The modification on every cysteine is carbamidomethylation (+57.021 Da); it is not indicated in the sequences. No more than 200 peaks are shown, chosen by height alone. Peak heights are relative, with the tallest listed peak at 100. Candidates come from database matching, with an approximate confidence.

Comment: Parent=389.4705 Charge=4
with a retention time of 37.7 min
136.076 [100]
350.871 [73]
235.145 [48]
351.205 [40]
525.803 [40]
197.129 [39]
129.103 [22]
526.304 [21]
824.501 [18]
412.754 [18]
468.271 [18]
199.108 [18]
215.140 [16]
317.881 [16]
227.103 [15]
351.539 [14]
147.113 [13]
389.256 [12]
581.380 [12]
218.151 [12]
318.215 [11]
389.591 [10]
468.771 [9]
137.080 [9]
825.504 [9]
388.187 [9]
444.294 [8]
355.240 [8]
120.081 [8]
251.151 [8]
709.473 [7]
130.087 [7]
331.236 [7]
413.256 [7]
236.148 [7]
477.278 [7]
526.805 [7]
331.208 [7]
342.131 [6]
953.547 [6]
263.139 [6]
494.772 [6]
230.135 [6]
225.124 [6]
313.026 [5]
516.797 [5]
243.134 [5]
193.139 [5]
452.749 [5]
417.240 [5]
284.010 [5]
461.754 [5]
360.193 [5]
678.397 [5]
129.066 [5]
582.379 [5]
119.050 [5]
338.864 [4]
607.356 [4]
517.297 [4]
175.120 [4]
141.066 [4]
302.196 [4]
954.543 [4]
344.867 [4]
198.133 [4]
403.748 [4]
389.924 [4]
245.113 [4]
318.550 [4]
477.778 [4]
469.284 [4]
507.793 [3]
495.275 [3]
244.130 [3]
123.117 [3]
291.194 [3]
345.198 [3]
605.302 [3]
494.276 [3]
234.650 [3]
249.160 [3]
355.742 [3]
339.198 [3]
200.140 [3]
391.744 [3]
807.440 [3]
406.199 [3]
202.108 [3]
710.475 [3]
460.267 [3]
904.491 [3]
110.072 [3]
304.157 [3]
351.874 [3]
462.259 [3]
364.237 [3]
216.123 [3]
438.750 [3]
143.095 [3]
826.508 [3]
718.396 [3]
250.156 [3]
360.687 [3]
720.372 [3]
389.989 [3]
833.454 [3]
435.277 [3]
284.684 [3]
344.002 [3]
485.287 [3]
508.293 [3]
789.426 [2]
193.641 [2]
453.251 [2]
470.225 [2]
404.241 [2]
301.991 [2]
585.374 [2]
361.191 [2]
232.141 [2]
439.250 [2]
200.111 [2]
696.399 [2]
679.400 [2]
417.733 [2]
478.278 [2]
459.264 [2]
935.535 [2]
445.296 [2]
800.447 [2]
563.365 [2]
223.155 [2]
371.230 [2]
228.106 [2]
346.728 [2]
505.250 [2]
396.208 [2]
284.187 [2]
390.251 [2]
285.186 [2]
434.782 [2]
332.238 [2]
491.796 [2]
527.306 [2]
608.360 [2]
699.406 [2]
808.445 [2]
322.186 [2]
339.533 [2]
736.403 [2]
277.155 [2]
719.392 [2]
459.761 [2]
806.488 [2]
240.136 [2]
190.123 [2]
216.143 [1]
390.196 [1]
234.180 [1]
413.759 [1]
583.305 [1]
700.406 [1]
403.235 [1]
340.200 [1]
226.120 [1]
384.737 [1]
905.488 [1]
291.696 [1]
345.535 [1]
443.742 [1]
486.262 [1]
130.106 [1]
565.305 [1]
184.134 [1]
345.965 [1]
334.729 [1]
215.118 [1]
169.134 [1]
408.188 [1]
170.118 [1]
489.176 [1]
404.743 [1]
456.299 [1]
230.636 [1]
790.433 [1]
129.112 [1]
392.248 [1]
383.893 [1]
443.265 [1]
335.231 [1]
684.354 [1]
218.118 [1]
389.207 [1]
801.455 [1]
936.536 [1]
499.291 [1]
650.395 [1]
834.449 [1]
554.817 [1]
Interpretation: ELYVPEN(+0.98)KLHLAK
Confidence: near certain, 99%
PTMs: deamidation on N7
Matched intensity: 69%
Bond coverage: 11 of 12
Species: Homo sapiens
Residues whose order the peaks leave open: E1-L2
What each peak is: 147.113 is y1 | 218.151 is y2 | 331.236 is y3 | 234.650 is y4^2+ | 581.380 is y5 | 291.194 is y5^2+ | 709.473 is y6 | 355.240 is y6^2+ | 824.501 is y7 | 412.754 is y7^2+ | 953.547 is y8 | 477.278 is y8^2+ | 525.803 is y9^2+ | 350.871 is y9^3+ | 383.893 is y10^3+ | 243.134 is b2 | 406.199 is b3 | 129.103 is y1-H2O | 130.087 is y1-NH3 | 200.140 is y2-H2O | 346.728 is y6-NH3^2+ | 404.241 is y7-NH3^2+ | 935.535 is y8-H2O | 468.271 is y8-H2O^2+ | 516.797 is y9-H2O^2+ | 225.124 is b2-H2O | 215.140 is a2 | 169.134 is int(VP-CO) | 197.129 is int(VP) | 199.108 is int(PE-CO) | 223.155 is int(LH-CO) | 227.103 is int(PE) | 235.145 is int(YV-CO) | 244.130 is int(N(+0.98)K) | 249.160 is int(LY-CO) | 251.151 is int(LH) | 263.139 is int(YV) | 277.155 is int(LY) | 322.186 is int(HLA) | 342.131 is int(PEN(+0.98)) | 360.193 is int(YVP) | 364.237 is int(LHL) | 470.225 is int(PEN(+0.98)K) | 494.276 is int(N(+0.98)KLH) | 720.372 is int(PEN(+0.98)KLH) | 110.072 is imm. H | 136.076 is imm. Y | 130.106 is y1-H2O isotope | 137.080 is imm. Y isotope | 198.133 is int(VP) isotope | 200.111 is int(PE-CO) isotope | 216.143 is a2 isotope | 228.106 is int(PE) isotope | 236.148 is int(YV-CO) isotope | 291.696 is y5^2+ isotope | 332.238 is y3 isotope | 351.205 is y9^3+ isotope | 351.539 is y9^3+ 2nd isotope | 351.874 is y9^3+ 3rd isotope | 355.742 is y6^2+ isotope | 404.743 is y7-NH3^2+ isotope | 413.256 is y7^2+ isotope | 413.759 is y7^2+ 2nd isotope | 468.771 is y8-H2O^2+ isotope | 477.778 is y8^2+ isotope | 478.278 is y8^2+ 2nd isotope | 517.297 is y9-H2O^2+ isotope | 526.304 is y9^2+ isotope | 526.805 is y9^2+ 2nd isotope | 527.306 is y9^2+ 3rd isotope | 582.379 is y5 isotope | 710.475 is y6 isotope | 825.504 is y7 isotope | 826.508 is y7 2nd isotope | 936.536 is y8-H2O isotope | 954.543 is y8 isotope

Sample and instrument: Taxon: Homo sapiens. Proteins were digested with trypsin. Fragmented by HCD.